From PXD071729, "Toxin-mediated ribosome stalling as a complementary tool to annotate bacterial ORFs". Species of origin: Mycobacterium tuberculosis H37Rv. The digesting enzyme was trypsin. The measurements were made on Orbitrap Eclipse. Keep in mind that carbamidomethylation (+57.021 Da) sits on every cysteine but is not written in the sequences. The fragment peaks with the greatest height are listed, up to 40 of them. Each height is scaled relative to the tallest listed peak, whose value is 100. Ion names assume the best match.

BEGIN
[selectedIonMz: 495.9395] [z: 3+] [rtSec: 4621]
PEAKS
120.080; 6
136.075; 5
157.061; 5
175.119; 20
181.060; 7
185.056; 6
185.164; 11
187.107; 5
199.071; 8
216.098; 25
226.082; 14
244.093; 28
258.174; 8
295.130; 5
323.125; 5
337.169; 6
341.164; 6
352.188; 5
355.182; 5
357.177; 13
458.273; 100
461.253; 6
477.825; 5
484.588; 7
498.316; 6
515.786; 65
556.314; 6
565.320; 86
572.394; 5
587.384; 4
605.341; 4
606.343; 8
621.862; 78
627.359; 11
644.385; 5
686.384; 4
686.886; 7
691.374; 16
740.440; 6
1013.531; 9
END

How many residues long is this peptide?
Residue count: 13.

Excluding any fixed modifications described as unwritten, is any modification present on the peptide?
No modification to report.

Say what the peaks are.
[(175.119, "y1"), (258.174, "y4²⁺"), (644.385, "y5"), (458.273, "y8²⁺"), (515.786, "y9²⁺"), (565.320, "y10²⁺"), (621.862, "y11²⁺"), (686.384, "y12²⁺"), (244.093, "b2"), (357.177, "b3"), (498.316, "y4-NH3"), (627.359, "y5-NH3"), (740.440, "y6-NH3"), (1013.531, "y9-NH3"), (556.314, "y10-H2O²⁺"), (226.082, "b2-H2O"), (216.098, "a2")]

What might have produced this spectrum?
{"NELVDGTIEAIRR": "confident"}

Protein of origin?
Uncharacterized HTH-type transcriptional regulator Rv0472c (Rv0472c, P9WMD9), residues 28 to 40.